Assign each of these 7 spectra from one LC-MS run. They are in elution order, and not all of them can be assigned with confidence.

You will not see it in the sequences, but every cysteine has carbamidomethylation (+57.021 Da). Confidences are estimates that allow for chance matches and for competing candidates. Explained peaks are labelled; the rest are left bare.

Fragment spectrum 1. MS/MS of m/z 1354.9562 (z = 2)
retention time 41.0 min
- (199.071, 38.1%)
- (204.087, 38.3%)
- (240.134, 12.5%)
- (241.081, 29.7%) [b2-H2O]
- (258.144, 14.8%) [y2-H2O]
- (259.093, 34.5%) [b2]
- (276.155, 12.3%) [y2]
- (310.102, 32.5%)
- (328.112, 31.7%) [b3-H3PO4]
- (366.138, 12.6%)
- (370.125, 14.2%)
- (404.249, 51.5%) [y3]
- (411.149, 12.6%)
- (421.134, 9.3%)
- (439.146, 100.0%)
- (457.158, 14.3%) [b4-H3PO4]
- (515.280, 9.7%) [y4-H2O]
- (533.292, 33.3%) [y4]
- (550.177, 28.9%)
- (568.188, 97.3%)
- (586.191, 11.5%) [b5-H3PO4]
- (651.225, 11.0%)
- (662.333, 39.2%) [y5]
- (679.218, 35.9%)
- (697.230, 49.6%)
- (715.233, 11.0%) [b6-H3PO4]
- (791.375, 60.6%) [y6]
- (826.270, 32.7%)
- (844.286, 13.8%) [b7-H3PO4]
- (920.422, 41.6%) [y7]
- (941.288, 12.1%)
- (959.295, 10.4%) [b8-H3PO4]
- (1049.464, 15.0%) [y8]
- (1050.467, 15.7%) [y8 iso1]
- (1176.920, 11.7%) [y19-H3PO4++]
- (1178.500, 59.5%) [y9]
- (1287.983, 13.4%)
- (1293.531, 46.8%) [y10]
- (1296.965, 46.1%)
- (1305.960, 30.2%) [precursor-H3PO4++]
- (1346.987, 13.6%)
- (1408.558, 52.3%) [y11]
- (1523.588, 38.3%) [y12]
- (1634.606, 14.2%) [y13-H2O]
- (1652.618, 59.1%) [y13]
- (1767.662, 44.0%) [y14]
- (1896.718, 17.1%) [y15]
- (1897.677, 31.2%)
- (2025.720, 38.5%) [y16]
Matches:
* EES[+79.9663]EEEEDEDDDEEEEEEKEK [99%]

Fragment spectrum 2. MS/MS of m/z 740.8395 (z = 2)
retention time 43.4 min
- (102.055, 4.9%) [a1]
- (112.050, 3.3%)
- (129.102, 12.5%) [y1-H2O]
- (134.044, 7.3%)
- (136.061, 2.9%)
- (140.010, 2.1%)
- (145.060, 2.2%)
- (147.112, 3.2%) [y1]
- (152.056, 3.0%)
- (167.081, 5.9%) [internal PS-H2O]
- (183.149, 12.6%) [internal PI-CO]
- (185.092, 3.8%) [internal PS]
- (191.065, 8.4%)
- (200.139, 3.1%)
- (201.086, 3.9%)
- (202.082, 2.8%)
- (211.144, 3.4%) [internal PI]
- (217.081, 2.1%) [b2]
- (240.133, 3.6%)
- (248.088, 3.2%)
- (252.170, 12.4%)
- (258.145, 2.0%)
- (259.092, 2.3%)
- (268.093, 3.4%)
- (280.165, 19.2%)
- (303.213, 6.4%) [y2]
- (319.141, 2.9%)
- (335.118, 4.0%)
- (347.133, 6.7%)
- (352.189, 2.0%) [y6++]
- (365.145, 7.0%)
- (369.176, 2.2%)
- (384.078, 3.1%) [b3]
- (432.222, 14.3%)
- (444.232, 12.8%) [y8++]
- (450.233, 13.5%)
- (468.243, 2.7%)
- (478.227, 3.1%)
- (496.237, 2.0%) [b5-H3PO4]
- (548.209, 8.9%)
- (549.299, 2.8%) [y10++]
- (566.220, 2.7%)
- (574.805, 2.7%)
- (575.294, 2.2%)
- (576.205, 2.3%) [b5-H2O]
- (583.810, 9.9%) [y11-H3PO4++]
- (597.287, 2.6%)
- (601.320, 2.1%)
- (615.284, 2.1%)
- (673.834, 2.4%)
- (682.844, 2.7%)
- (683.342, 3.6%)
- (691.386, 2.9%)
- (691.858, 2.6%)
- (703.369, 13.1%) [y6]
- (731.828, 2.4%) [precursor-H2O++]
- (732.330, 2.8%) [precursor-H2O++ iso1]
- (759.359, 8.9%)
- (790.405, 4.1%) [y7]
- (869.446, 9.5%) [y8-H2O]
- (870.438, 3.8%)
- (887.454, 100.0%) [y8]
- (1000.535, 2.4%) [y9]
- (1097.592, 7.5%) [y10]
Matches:
* ESS[+79.9663]PIPSPTSDRK [99%]

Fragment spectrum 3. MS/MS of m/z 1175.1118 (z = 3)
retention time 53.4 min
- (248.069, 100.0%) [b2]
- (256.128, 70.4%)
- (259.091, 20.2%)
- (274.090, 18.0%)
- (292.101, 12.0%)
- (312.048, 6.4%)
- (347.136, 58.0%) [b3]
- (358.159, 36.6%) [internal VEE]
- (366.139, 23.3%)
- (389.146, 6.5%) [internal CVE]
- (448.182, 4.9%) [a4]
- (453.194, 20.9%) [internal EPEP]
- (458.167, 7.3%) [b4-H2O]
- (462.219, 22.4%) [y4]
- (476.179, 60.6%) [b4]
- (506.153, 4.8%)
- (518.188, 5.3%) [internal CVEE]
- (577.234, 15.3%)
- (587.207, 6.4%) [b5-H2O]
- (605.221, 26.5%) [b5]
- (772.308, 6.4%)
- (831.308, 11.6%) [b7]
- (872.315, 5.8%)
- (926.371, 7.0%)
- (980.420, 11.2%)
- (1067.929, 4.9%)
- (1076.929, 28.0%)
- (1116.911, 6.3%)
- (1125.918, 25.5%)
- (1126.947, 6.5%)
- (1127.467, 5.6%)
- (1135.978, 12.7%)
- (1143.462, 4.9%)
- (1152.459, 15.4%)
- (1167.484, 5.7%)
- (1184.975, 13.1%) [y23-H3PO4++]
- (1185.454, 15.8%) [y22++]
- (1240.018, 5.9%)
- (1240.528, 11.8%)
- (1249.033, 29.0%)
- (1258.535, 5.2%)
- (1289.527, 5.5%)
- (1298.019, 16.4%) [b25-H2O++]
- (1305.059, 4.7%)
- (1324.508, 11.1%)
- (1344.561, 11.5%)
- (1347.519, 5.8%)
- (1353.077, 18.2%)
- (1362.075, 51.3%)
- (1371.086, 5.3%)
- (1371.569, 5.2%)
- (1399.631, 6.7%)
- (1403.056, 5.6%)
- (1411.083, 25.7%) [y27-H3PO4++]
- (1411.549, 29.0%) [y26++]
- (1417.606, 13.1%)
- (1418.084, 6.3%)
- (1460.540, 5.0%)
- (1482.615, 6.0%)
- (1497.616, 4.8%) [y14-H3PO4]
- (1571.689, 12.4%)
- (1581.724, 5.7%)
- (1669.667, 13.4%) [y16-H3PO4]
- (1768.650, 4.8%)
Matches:
* SCVEEPEPEPEATEGDGDKKGNAEGS[+79.9663]S[+79.9663]DEEGK [90%]

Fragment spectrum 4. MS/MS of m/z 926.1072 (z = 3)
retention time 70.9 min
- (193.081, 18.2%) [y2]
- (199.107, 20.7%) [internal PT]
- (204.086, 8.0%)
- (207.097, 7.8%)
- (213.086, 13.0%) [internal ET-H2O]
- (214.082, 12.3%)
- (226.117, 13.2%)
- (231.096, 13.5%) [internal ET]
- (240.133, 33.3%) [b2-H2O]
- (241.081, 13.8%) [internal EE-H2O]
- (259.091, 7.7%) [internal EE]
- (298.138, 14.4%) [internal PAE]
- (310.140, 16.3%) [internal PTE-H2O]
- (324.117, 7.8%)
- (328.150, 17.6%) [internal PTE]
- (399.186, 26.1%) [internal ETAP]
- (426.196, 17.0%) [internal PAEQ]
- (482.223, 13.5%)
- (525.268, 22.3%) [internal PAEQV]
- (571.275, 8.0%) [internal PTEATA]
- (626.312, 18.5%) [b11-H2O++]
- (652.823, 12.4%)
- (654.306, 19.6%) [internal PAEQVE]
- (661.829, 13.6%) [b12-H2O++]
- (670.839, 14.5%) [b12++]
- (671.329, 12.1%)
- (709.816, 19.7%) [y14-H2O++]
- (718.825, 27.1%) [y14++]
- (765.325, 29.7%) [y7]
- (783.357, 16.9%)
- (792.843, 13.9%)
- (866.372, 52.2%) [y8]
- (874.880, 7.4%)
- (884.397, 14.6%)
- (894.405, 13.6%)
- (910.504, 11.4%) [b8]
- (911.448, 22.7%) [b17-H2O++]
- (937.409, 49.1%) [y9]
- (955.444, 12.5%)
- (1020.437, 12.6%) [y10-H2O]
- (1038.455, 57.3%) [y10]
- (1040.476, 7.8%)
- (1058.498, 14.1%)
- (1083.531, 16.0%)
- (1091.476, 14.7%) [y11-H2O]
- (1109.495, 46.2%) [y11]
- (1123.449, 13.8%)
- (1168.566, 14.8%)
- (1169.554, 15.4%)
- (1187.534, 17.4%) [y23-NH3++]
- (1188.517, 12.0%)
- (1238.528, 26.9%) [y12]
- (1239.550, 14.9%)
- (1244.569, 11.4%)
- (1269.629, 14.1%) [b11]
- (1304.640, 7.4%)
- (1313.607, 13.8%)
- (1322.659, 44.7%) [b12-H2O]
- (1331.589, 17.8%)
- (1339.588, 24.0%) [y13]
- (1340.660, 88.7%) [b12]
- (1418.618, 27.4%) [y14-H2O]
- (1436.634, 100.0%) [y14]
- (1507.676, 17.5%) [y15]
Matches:
* EKKPAEQVEETAPTEATATKEEEGSS [90%]

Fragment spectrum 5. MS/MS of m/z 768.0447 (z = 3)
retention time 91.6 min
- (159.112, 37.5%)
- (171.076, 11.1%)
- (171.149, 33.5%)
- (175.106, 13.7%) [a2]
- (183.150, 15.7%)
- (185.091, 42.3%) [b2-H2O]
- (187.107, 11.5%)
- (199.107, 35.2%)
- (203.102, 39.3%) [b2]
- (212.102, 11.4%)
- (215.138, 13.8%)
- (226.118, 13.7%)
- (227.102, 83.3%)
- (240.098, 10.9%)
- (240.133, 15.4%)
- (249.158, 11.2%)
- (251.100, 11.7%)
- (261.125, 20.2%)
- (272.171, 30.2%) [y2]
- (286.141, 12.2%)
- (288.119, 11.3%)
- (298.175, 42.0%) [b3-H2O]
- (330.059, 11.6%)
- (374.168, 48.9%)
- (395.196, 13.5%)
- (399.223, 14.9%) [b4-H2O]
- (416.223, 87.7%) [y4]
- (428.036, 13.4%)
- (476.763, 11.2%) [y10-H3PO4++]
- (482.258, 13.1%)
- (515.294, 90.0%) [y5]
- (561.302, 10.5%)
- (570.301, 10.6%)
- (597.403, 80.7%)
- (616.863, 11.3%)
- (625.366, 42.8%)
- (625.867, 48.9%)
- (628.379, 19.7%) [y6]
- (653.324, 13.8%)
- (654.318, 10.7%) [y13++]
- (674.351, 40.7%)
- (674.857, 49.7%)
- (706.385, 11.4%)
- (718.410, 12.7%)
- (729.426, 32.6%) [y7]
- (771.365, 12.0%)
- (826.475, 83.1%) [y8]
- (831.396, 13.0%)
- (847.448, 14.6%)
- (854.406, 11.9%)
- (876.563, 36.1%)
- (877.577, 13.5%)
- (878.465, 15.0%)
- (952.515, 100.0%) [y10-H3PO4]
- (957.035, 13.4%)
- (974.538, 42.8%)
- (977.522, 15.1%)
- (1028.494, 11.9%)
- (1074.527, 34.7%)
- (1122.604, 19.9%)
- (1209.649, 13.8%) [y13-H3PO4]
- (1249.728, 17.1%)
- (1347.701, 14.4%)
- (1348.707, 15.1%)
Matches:
* TTITTTTTSSSGLGS[+79.9663]PTIVGSPR [90%]

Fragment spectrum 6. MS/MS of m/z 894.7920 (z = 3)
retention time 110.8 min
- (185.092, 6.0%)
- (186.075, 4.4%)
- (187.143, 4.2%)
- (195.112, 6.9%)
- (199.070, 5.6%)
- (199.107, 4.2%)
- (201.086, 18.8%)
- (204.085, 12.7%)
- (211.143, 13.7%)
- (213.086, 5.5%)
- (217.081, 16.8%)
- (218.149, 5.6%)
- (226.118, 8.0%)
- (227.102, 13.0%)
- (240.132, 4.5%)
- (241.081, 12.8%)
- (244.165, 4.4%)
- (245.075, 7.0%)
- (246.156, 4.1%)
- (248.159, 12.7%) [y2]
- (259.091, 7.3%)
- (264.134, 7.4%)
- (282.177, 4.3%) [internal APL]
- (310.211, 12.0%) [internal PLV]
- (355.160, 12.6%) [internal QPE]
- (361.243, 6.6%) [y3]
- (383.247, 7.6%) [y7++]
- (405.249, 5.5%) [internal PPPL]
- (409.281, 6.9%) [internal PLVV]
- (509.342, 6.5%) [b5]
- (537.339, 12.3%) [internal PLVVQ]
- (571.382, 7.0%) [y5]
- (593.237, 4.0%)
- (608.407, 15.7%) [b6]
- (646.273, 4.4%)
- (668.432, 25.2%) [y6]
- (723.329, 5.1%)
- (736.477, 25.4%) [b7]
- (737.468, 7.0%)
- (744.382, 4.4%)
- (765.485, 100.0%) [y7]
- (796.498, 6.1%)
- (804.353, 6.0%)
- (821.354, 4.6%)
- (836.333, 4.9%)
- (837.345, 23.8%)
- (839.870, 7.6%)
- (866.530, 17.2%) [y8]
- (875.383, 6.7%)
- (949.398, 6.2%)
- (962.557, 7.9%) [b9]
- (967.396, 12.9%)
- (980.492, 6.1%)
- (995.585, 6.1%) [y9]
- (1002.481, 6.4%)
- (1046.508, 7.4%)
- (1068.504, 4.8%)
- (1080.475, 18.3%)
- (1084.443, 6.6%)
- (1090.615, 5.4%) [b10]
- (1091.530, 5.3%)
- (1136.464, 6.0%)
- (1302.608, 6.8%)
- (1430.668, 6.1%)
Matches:
* KAPLVVQPEQTAS[+79.9663]EEETPPPLLTK [75%]
* KAPLVVQPEQT[+79.9663]ASEEETPPPLLTK [25%]
The peaks do not settle the modification site.

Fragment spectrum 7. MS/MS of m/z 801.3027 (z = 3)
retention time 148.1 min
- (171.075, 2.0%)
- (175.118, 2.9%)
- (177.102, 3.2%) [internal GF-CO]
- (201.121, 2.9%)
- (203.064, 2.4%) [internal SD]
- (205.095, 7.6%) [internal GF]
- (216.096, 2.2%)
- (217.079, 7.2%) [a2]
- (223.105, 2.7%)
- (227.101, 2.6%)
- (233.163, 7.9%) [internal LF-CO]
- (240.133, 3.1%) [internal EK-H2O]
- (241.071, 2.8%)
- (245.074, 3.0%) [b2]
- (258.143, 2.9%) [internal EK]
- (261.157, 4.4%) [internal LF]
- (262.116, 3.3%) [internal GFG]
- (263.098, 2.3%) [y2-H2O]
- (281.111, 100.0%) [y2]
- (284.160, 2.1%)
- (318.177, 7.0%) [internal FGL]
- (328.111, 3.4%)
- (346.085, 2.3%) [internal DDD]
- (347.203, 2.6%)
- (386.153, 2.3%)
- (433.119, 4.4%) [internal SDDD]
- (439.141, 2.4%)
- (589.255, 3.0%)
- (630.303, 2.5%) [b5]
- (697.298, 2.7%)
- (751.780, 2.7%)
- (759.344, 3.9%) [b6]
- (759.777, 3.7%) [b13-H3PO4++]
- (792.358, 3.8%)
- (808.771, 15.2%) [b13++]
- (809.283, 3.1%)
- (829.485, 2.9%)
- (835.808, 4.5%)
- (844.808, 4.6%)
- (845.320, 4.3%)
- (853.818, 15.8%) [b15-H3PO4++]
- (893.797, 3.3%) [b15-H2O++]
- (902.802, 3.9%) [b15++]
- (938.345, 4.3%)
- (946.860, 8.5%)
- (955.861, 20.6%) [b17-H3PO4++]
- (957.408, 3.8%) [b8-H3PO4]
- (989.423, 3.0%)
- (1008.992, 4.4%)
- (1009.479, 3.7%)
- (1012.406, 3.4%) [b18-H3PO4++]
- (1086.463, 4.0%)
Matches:
* DEKKEES[+79.9663]EESDDDMGFGLFD [65%]
* DEKKEESEES[+79.9663]DDDMGFGLFD [25%]
The peaks do not settle the modification site.

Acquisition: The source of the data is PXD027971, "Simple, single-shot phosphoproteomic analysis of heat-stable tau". Organisms in this study: Macaca mulatta and Rattus norvegicus. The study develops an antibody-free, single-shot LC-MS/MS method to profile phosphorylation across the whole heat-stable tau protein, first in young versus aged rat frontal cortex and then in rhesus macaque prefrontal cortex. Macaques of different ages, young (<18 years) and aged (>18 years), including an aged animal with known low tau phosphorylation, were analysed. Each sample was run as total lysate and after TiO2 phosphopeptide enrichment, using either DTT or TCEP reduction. The digestion used trypsin. Analysis was carried out on Q Exactive.